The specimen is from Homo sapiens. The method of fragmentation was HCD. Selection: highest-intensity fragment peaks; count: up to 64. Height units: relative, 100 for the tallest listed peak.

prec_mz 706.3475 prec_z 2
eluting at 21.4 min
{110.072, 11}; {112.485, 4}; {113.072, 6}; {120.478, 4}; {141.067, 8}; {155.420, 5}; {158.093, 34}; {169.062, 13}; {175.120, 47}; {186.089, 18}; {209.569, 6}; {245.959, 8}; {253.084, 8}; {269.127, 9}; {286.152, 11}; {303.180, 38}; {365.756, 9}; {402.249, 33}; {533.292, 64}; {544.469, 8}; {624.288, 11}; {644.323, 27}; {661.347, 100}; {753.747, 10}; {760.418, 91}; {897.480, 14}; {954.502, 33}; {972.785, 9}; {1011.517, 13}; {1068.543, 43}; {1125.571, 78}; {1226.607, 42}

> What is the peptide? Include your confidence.
NATGGGGHVQMVQR, 0.99

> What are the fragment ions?
110.072 imm(H)
158.093 a2
169.062 b2-NH3
175.120 y1
186.089 b2
269.127 b3-H2O
286.152 y2-NH3
303.180 y2
402.249 y3
533.292 y4
644.323 y5-NH3
661.347 y5
760.418 y6
897.480 y7
954.502 y8
1011.517 y9
1068.543 y10
1125.571 y11
1226.607 y12

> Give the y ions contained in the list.
y1, y2, y3, y4, y5, y6, y7, y8, y9, y10, y11 and y12.

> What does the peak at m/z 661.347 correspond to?
Ion y5 is the peak at m/z 661.347: the last 5 residues (QMVQR), charge 1+.

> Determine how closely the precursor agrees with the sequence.
The deviation from the calculated m/z of 706.3466 is +1.3 ppm.

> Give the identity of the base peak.
At m/z 661.347 the ion is y5, which denotes the last 5 residues (QMVQR), charge 1+.